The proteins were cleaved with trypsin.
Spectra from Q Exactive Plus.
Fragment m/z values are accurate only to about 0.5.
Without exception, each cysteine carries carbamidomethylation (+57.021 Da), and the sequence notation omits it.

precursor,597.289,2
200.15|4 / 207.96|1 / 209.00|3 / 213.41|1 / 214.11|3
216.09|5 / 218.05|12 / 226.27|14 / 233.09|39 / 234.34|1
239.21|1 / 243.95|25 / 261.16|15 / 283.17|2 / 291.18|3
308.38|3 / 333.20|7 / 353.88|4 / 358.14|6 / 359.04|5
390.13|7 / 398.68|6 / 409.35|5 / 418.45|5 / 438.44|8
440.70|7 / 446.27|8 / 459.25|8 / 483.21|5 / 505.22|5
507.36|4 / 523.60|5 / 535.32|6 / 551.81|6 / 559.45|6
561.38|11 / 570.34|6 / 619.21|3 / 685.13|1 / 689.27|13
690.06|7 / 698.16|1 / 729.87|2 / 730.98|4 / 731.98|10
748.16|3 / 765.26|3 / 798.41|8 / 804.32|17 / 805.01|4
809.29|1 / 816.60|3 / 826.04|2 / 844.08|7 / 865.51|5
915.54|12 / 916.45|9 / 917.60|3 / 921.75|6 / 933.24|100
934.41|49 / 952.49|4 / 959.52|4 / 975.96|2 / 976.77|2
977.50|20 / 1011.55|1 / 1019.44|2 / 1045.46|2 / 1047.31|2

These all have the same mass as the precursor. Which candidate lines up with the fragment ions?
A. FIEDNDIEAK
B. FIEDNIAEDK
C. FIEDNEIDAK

Candidate C.

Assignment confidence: 0.99
Interpreted peaks: 218.05 y2+, 333.20 y3+, 446.27 y4+, 689.27 y6+, 804.32 y7+, 933.24 y8+, 261.16 b2+, 390.13 b3+, 505.22 b4+, 619.21 b5+, 748.16 b6+, 1047.31 b9+, 200.15 y2-H2O+, 233.09 a2+, 1019.44 a9+, 934.41 y8+ M+1